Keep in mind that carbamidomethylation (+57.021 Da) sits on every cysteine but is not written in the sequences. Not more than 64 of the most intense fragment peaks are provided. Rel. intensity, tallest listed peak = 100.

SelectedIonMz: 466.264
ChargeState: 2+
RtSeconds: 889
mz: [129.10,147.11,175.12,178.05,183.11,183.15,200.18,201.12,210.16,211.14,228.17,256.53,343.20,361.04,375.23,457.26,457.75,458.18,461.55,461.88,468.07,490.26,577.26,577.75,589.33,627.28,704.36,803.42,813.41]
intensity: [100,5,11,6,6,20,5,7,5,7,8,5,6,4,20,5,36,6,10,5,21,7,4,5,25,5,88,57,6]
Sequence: KVDVDSLR
Chance of being right: 99%
Modifications: none
Matched intensity: 59%
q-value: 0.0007
Neutral mass: 930.513 Da
Peak labels:
175.12 → y(1)
183.11 → internal SL-H2O
200.18 → a(2)
201.12 → internal SL
210.16 → b(2)-H2O
211.14 → b(2)-NH3
228.17 → b(2)
343.20 → b(3)
375.23 → y(3)
457.26 → parent-H2O++
457.75 → parent-NH3++
490.26 → y(4)
589.33 → y(5)
704.36 → y(6)
803.42 → y(7)

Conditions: Sample conditions: material: biological traces on historical clothing; extract: SDS-PAGE single band, trypsin digest. The peptides result from digestion with trypsin. Measured on Orbitrap Astral.